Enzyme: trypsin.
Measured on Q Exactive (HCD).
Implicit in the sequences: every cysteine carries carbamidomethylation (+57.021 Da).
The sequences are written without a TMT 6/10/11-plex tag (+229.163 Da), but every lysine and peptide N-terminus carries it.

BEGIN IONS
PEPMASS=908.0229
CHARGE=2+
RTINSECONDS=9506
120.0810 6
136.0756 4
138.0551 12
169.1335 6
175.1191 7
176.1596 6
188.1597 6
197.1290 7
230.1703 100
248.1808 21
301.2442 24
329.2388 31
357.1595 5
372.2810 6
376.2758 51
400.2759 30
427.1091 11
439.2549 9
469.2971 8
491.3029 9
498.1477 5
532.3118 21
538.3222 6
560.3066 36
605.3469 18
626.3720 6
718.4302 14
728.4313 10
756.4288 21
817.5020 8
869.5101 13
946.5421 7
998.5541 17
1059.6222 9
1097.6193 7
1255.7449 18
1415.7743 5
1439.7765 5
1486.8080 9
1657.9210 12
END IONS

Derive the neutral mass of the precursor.
The calculation (m/z − 1.00728) × 2 returns 1814.031 Da.

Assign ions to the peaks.
376.28 -> y1 +K, 491.30 -> y2 +D, 605.35 -> y3 +N, 718.43 -> y4 +I, 817.50 -> y5 +V, 946.54 -> y6 +E, 1059.62 -> y7 +I, 1255.74 -> y9 +PV, 1415.77 -> y10 +C, 1486.81 -> y11 +A, 329.24 -> b1 +V, 400.28 -> b2 +A, 560.31 -> b3 +C, 756.43 -> b5 +PV, 869.51 -> b6 +I, 998.55 -> b7 +E, 1097.62 -> b8 +V, 1439.78 -> b11 +IND, 301.24 -> a1, 372.28 -> a2, 532.31 -> a3, 728.43 -> a5, 169.13 -> internal PV-CO, 197.13 -> internal PV, 357.16 -> internal CPV, 439.25 -> internal PVIE, 538.32 -> internal PVIEV, 230.17 -> intact tag

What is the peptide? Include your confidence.
VACPVIEVINDK - 99%